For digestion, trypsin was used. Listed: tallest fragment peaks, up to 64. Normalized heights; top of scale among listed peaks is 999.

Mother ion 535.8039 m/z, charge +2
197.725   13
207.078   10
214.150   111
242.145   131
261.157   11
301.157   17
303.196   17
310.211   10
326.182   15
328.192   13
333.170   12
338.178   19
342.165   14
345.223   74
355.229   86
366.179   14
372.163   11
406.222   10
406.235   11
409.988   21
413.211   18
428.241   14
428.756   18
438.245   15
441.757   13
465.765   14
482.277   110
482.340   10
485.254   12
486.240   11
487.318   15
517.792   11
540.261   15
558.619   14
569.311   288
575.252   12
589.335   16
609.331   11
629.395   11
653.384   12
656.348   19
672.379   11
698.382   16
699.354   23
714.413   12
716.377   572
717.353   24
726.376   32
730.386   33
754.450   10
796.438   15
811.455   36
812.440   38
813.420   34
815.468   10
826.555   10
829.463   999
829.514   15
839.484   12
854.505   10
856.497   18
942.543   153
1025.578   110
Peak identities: 345.223 [y3]; 482.277 [y4]; 569.311 [y5]; 716.377 [y6]; 829.463 [y7]; 942.543 [y8]; 242.145 [b2]; 355.229 [b3]; 589.335 [b5]; 726.376 [b6]; 839.484 [b7]; 328.192 [y3-17]; 698.382 [y6-18]; 699.354 [y6-17]; 811.455 [y7-18]; 812.440 [y7-17]; 406.235 [y7-18(2+)]; 214.150 [a2]; 261.157 [internal-LF]; 338.178 [internal-SHL]; 372.163 [internal-FSH]
Best hit: (cam)-AILFSHLGR
How sure: 80%